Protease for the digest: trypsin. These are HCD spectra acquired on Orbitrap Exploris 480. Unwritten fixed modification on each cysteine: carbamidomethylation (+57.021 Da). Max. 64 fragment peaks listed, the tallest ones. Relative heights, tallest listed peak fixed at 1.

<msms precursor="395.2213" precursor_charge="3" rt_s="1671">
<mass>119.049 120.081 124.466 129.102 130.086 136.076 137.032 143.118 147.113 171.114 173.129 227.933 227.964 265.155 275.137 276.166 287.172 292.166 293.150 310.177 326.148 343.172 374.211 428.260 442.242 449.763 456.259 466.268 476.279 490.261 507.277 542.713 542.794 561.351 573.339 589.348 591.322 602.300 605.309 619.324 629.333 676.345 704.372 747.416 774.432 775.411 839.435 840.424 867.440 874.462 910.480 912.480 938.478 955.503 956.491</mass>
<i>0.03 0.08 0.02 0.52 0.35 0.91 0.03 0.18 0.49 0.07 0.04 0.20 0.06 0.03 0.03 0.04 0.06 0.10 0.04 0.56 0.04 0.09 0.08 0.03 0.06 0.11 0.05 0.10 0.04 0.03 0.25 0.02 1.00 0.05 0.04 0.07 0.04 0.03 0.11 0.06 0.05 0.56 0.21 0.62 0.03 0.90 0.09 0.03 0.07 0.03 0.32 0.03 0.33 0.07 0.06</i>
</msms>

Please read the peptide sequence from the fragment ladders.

With m/z 395.2213 and charge 3+, the precursor has a neutral mass of 1182.642 Da.

y fragments, read from the C-terminus, starting with one water and one proton (19.018):
y1 147.113: +128.095 = K
y2 310.177: +163.064 = Y
y? 466.268: +156.091 = a gap (could be R, or G + V, in either order)
y? 629.333: +163.065 = Y
From the last y ion up to MH+: 554.32 = a gap, left open

b series, N-terminal end first, starting from the mass of a proton (1.007):
b2 171.114: +170.107 = a gap (could be A + V, or G + L/I, in either order)
b4 442.242: +271.128 = a gap (could be D + R, in either order)
b? 775.411: +333.169 = a gap, left open
The whole peptide (MH+ - H2O) lies 390.23 above the last b ion, matching a gap, left open

From b 442.242, y 629.333 and the neutral mass: 113.08 = L/I
From b 775.411, y 466.268 and the neutral mass: 57.02 = G
From b 775.411, y 310.177 and the neutral mass: 99.07 = V

Together the steps give (170.107 Da)(271.128 Da)LYGVYK, with each open stretch written as its mass. Each L may be isoleucine.

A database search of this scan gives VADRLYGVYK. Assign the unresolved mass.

170.107: VA, 170.106 by calculation
271.128: DR, 271.128 by calculation
Its calculated mass is 1182.640 Da, and the precursor gives 1182.642.

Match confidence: confident
Peak identities:
ion	m/z
y1-H2O	129.102
y1-NH3	130.086
immonium Y	136.076
a2	143.118
y1	147.113
b2	171.114
y2-H2O	292.166
y2-NH3	293.150
y2	310.177
int. ADR	343.172
b4	442.242
y7++	449.763
int. ADRL	456.259
y4	466.268
y8++	507.277
y9++	542.794
y5	629.333
a7	747.416
b7	775.411